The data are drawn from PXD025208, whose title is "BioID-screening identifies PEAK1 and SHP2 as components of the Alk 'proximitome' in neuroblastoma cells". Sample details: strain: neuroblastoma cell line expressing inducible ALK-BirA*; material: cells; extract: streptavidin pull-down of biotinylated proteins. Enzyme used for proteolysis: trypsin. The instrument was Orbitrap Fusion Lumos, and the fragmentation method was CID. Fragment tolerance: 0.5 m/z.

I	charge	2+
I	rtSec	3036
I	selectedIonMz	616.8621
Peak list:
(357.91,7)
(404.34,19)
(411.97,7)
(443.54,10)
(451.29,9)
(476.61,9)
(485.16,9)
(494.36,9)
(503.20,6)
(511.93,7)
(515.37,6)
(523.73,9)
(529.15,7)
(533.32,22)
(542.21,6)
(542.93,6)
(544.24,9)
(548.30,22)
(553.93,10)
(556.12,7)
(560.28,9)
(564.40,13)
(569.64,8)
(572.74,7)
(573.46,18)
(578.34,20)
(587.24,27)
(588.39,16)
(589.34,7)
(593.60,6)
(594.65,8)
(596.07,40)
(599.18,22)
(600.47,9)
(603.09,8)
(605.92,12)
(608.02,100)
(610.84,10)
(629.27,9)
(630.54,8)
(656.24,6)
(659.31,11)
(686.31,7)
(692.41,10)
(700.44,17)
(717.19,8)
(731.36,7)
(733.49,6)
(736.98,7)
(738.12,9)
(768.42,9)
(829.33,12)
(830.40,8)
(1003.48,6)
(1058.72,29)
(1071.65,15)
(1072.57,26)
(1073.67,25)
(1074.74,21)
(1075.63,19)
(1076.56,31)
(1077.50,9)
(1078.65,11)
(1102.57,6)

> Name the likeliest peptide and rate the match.
(tmtpro)-VEPTVLDR
Confidence: 99%

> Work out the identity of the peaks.
b1 (404.34), b2-H2O (515.37), b2 (533.32), prec-H2O++ (608.02), b3 (630.54), y6 (700.44), b4 (731.36), b7 (1058.72)

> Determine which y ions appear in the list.
y6.

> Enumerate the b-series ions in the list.
b1, b2, b3, b4 and b7.

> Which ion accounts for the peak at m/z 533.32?
The peak at m/z 533.32 is b2: the first 2 residues (VE), charge 1+.